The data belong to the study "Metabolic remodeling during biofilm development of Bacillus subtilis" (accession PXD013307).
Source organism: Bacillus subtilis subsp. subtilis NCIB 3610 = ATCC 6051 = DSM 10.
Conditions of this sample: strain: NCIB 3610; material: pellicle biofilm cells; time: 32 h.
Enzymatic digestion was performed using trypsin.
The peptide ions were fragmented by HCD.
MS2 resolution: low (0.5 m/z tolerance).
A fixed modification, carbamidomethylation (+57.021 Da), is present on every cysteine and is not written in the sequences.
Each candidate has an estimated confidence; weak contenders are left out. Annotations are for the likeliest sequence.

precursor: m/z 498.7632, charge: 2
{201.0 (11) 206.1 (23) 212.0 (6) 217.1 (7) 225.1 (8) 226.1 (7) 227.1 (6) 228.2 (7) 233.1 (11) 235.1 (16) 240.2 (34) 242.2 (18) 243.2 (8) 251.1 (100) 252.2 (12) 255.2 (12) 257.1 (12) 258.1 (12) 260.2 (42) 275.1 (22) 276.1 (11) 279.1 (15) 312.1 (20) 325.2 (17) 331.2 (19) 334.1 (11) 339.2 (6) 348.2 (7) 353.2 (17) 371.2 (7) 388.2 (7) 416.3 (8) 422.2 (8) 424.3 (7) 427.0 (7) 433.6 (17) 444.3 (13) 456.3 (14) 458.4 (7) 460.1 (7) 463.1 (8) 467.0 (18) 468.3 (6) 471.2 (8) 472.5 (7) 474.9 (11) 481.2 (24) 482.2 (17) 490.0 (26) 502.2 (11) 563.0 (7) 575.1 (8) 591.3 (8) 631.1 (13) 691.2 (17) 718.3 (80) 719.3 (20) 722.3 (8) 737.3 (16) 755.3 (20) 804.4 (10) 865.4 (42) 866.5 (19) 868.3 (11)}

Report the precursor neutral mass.
(m/z − 1.00728) × 2 = 995.512 Da.

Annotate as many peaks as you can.
275.1 (y2 +KK); 388.2 (y3 +L); 502.2 (y4 +N); 631.1 (y5 +E); 718.3 (y6 +S); 865.4 (y7 +F); 279.1 (b2 +MF); 722.3 (b6); 257.1 (y2-H2O); 258.1 (y2-NH3); 371.2 (y3-NH3); 348.2 (b3-H2O); 251.1 (a2); 719.3 (y6 M+1); 866.5 (y7 M+1)

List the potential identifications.
MFSENLKK
Conf.: near certain, 99%
Other candidates: none close

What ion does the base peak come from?
Identity of m/z 251.1: a2 - the first 2 residues (MF), charge 1+, minus CO.